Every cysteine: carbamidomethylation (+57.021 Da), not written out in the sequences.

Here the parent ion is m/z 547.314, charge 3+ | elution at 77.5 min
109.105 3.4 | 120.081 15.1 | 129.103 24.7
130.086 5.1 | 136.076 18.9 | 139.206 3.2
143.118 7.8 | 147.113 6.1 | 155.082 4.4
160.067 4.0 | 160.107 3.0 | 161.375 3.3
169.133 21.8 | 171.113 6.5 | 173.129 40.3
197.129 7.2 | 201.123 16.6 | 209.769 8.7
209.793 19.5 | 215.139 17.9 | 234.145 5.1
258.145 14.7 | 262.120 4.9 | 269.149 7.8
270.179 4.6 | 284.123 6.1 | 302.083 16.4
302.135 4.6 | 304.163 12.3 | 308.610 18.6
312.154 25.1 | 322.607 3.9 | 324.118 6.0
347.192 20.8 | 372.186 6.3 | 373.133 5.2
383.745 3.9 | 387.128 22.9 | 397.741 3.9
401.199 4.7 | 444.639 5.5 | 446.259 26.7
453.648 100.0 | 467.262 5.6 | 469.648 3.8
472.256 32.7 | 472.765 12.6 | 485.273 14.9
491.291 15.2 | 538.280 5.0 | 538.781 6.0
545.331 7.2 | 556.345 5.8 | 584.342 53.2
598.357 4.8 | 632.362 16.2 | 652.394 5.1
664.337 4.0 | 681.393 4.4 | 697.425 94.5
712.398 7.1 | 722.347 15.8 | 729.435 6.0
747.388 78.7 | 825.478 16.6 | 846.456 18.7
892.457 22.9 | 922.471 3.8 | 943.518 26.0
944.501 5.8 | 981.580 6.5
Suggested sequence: AGDKLVLPVDSVVAEK (confidence 99%)
Formula: C73H126N18O24 | Monoisotopic mass: 1638.9192 Da | Share of listed intensity explained: 51% | Bond coverage: 11 of 15 | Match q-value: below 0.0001 | Protein match: Phosphoglycerate kinase (pgk, A0A3Q8C902) | Residues: 259-274 | Protein's organism: Liquorilactobacillus hordei | Observed mass: 1638.920 Da
Peak identities: 129.103 = y1-H2O; 130.086 = y1-NH3; 143.118 = internal-VA-CO; 147.113 = y1; 169.133 = internal-PV-CO; 171.113 = internal-VA; 197.129 = internal-PV; 258.145 = y2-H2O; 270.179 = internal-VVA; 284.123 = internal-VDS-H2O; 302.135 = internal-VDS; 312.154 = internal-PVD; 347.192 = y3; 372.186 = b4; 397.741 = b8²⁺; 446.259 = y4; 467.262 = b5-H2O; 472.256 = y9²⁺; 485.273 = b5; 545.331 = y5; 556.345 = a6; 584.342 = b6; 632.362 = y6; 697.425 = b7; 747.388 = y7; 846.456 = y8; 943.518 = y9

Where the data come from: Cultures TCA-precipitated, acetone washed, urea lysis with glass-bead disruption, DTT reduction, chloroacetamide alkylation, trypsin digestion, C18 desalting; nanoLC C18 120 min gradient on Q Exactive HF, data-dependent HCD, label-free. Conditions of this sample: organism: Liquorilactobacillus hordei; strain: TMW 1.1822; material: whole culture cells; treatment: none (single culture); time: 10 hour; medium: water kefir medium. Proteins were subjected to digestion with trypsin. The spectra come from Q Exactive HF, and fragmentation was by HCD.